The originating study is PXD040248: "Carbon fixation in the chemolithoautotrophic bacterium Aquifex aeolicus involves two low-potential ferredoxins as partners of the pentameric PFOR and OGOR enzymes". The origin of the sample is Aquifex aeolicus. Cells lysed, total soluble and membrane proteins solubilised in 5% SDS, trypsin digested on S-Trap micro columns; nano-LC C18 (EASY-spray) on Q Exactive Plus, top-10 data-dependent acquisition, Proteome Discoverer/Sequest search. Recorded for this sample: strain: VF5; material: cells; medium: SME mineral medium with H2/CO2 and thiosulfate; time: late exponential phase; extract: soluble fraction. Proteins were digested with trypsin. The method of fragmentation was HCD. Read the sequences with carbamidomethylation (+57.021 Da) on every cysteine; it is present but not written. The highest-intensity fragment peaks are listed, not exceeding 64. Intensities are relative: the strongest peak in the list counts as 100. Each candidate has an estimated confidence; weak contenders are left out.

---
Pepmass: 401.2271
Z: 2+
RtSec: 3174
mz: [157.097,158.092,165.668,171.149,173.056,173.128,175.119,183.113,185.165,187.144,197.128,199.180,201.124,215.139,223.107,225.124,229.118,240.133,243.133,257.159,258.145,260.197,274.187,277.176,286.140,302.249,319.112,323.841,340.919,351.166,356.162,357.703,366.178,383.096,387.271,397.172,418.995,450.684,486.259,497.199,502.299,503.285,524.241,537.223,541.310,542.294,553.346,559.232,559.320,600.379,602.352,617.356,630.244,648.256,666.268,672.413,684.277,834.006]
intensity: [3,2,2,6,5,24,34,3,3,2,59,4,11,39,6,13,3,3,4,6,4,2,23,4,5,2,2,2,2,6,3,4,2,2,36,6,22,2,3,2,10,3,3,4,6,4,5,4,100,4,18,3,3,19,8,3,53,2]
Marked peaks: 158.092 is y1-NH3 | 173.056 is internal-GD | 175.119 is y1 | 201.124 is internal-DI-CO | 215.139 is a2 | 225.124 is b2-H2O | 229.118 is internal-DI | 243.133 is b2 | 257.159 is y2-NH3 | 274.187 is y2 | 286.140 is internal-IGD | 387.271 is y3 | 397.172 is b4-H2O | 502.299 is y4 | 541.310 is y5-H2O | 542.294 is y5-NH3 | 559.320 is y5
Interpretation: EIGDIVR - 99%
Modifications: none
Formula: C34H60N10O12
Matched intensity: 50%
Protein: KaiC domain-containing protein (aq_204, O66582)
Residues: 253-259
Protein's organism: Aquifex aeolicus